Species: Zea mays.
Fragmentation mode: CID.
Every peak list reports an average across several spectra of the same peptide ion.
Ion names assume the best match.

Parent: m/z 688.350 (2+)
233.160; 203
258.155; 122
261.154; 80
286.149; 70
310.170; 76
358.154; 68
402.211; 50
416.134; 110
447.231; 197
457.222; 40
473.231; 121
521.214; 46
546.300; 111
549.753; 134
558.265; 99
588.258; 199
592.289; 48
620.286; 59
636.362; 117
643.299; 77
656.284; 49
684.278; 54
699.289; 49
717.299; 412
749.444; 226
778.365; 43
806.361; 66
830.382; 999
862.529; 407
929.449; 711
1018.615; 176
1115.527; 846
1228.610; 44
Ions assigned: 233.16 (a2+) | 258.16 (internal WV-CO) | 261.15 (b2+) | 286.15 (internal WV) | 310.17 (y2+) | 358.15 (internal LED) | 447.23 (b3+) | 457.22 (internal VLED) | 473.23 (y3+) | 521.21 (internal LEDY) | 546.30 (b4+) | 549.75 (y8-NH3++) | 558.27 (y8++) | 588.26 (y4+) | 699.29 (y5-H2O+) | 717.30 (y5+) | 830.38 (y6+) | 929.45 (y7+) | 1115.53 (y8+) | 1228.61 (y9+)
Interpretation: FIWVLEDYYK
Match probability: 99%
Lower-ranked matches: none found
Modifications: none
Chemical formula: C70H94N12O17
Calculated mass: 1374.6860 Da
Matched intensity: 76%
Protein: Glucose-1-phosphate adenylyltransferase large subunit 2, chloroplastic/amyloplastic (AGP2, P55234)
Location: 193-202
Protein's organism: Zea mays
Order not fixed by the main ion series: Y9-K10